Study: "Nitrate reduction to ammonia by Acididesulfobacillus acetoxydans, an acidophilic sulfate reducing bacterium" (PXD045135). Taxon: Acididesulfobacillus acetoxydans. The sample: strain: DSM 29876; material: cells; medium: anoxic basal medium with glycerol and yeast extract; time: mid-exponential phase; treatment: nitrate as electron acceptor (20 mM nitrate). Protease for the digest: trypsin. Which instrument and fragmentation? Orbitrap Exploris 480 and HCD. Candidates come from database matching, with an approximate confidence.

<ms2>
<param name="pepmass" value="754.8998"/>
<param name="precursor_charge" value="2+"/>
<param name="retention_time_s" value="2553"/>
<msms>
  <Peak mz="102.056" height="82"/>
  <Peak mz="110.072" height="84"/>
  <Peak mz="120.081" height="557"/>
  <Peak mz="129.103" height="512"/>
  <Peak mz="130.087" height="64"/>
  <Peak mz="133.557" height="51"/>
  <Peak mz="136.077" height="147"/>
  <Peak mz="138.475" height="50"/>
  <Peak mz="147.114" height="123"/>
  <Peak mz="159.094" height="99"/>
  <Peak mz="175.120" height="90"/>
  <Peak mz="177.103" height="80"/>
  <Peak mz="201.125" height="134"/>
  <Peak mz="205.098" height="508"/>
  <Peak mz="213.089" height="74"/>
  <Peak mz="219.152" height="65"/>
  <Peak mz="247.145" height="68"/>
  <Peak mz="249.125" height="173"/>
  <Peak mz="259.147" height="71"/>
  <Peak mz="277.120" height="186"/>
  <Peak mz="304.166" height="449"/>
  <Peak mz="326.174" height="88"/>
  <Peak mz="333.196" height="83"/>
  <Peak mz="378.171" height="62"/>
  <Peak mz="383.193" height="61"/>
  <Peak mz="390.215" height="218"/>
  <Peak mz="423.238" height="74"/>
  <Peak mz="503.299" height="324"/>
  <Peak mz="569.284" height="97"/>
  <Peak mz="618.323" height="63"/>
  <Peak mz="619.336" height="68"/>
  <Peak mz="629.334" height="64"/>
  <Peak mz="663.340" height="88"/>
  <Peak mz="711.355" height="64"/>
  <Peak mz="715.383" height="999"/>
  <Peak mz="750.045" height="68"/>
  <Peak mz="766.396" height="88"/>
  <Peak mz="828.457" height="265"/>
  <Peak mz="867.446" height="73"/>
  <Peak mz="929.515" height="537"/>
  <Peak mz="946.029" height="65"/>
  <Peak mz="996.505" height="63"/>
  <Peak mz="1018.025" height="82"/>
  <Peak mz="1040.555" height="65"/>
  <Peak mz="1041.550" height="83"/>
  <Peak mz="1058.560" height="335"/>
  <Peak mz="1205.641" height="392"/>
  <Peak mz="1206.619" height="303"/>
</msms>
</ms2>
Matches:
- FGVFETLPDIGWK 99%
Precursor error: +9.2 ppm
Share of listed intensity explained: 78%
Cleavages seen: 11 of 12
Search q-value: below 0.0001
Source protein: Methyl-accepting chemotaxis protein (MCP) signalling domain (DEACI_1067, A0A8S0WM98)
Location: 250-262
Organism: Acididesulfobacillus acetoxydans
Measured neutral mass: 1507.785 Da
Order not fixed by the main ion series: F1-G2
Explained peaks: 102.056 is E immonium, 120.081 is F immonium, 129.103 is y(1)-H2O, 130.087 is y(1)-NH3, 147.114 is y(1), 159.094 is W immonium, 177.103 is a(2), 205.098 is b(2), 213.089 is internal-PD, 219.152 is internal-VF-CO, 247.145 is internal-VF, 249.125 is internal-FE-CO, 277.120 is internal-FE, 304.166 is b(3), 326.174 is internal-LPD, 333.196 is y(2), 378.171 is internal-FET, 383.193 is internal-PDIG, 390.215 is y(3), 503.299 is y(4), 618.323 is y(5), 715.383 is y(6), 828.457 is y(7), 929.515 is y(8), 1040.555 is y(9)-H2O, 1041.550 is y(9)-NH3, 1058.560 is y(9), 1205.641 is y(10)